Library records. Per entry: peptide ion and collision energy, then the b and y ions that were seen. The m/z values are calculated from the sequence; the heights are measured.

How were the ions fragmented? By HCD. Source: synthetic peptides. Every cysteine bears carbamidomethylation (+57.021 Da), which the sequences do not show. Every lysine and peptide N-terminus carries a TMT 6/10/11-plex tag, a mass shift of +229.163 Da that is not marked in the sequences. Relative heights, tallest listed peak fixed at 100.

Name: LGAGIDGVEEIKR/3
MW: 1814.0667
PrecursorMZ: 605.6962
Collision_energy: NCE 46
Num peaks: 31
175.119 80 y1
266.692 3 y2++
323.234 14 y3++
343.254 39 b1
387.755 16 y4++
400.276 37 b2
452.277 3 y5++
471.313 42 b3
501.811 2 y6++
528.334 100 b4
530.322 47 y7++
532.377 6 y2
587.835 2 y8++
641.418 18 b5
644.377 2 y9++
645.461 8 y3
672.888 3 y10++
708.406 2 y11++
736.917 6 y12++
756.445 42 b6
774.503 9 y4
813.467 37 b7
912.535 7 b8
1041.578 6 b9
1059.636 18 y7
1170.620 5 b10
1174.663 8 y8
1287.747 2 y9
1344.768 3 y10
1415.806 1 y11
1472.827 3 y12

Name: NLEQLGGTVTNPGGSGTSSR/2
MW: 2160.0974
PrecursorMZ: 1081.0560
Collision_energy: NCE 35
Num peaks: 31
175.119 24 y1
262.151 7 y2
344.213 79 b1
349.183 5 y3
457.297 44 b2
507.252 11 y5
586.340 90 b3
594.284 8 y6
651.306 7 y7
708.327 9 y8
714.398 100 b4
805.380 75 y9
827.482 40 b5
884.504 21 b6
919.423 24 y10
941.525 18 b7
1020.470 26 y11
1042.573 29 b8
1119.539 14 y12
1141.641 19 b9
1220.587 10 y13
1242.689 15 b10
1277.608 22 y14
1334.630 82 y15
1356.732 31 b11
1447.714 38 y16
1567.828 2 b14
1575.772 30 y17
1704.815 24 y18
1817.899 13 y19
1986.993 6 b19

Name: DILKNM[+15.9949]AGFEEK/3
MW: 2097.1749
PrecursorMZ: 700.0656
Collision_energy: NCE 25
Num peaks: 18
345.197 75 b1
376.276 75 y1
458.281 25 b2
464.815 50 b4++
505.318 75 y2
521.837 75 b5++
595.354 75 b6++
630.873 75 b7++
634.361 50 y3
659.384 50 b8++
732.918 75 b9++
764.416 25 y9++
797.439 50 b10++
820.958 25 y10++
838.451 100 y5
861.960 50 b11++
877.500 25 y11++
909.488 75 y6

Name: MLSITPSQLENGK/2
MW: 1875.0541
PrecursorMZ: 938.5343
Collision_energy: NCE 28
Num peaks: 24
361.211 54 b1
376.276 22 y1
433.297 45 y2
474.295 50 b2
547.340 26 y3
551.309 5 y8++
561.327 54 b3
601.833 6 y9++
674.411 59 b4
676.383 17 y4
758.433 3 y12++
775.459 100 b5
789.467 13 y5
917.525 15 y6
959.543 3 b7
1004.557 5 y7
1087.602 6 b8
1101.610 70 y8
1200.686 3 b9
1202.658 33 y9
1315.742 9 y10
1329.729 7 b10
1402.774 11 y11
1515.858 6 y12